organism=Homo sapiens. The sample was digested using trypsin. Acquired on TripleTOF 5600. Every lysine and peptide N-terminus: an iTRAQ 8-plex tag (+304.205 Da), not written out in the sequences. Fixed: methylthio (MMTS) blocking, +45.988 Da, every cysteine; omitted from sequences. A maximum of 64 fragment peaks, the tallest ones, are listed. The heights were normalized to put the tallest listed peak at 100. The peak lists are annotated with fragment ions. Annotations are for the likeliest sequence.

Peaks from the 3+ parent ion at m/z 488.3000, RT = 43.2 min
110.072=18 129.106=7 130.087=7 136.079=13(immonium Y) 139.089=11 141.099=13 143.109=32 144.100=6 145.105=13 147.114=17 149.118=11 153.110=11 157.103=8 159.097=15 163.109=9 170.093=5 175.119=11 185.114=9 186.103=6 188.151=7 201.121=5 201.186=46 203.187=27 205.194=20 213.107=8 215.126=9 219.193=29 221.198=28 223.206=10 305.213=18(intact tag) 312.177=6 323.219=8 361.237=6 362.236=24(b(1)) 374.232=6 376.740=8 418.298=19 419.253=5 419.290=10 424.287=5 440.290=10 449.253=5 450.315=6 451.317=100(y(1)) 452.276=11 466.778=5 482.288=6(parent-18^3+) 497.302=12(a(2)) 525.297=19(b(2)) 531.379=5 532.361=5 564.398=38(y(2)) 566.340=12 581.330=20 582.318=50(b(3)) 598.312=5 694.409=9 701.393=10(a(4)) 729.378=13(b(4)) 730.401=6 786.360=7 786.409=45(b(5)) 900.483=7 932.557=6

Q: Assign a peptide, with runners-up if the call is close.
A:
1. GYGFGLIK (prob. 99%)

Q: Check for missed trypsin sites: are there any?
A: Missed sites: 0.

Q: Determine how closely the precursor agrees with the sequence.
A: Using the theoretical m/z of 488.3008, one obtains an error of -1.6 ppm.

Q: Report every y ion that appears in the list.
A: y1 and y2.